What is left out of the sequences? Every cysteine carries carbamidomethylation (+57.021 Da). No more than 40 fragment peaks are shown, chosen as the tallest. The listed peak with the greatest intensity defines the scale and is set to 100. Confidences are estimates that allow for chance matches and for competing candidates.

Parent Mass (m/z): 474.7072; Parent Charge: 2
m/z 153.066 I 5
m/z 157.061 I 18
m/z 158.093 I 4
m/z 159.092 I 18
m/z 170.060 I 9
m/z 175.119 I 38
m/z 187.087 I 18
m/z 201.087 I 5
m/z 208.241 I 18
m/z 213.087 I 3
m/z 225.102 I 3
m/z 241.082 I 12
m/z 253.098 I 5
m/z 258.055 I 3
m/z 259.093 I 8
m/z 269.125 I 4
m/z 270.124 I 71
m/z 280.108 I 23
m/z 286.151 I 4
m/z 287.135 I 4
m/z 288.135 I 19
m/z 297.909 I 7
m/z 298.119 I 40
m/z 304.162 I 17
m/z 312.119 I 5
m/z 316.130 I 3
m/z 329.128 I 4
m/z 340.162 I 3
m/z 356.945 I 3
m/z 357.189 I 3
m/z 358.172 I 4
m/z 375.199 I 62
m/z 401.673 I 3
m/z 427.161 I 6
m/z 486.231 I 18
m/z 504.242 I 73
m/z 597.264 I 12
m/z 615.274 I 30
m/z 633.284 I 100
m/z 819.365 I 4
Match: EWEEAER (firm)
Monoisotopic mass: 947.3985 Da
Precursor error: +1.4 ppm
Matched intensity: 69%
From protein: Amyloid-beta precursor protein (App, P12023)
Ion assignments:
y_1-NH3 158.093
imm(W) 159.092
y_1 175.119
int. EA 201.087
int. EE-H2O 241.082
int. EE 259.093
y_2-H2O 286.151
y_2-NH3 287.135
a_2 288.135
b_2-H2O 298.119
y_2 304.162
b_2 316.130
y_3-H2O 357.189
y_3-NH3 358.172
y_3 375.199
y_6-NH3++ 401.673
b_3-H2O 427.161
y_4-H2O 486.231
y_4 504.242
y_5-H2O 615.274
y_5 633.284
y_6 819.365

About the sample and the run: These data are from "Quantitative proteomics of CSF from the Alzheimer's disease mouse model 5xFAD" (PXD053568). Sample source (organism): Mus musculus. Experimental condition: material: cerebrospinal fluid. Proteolytic enzyme: trypsin. These are HCD spectra acquired on Q Exactive HF.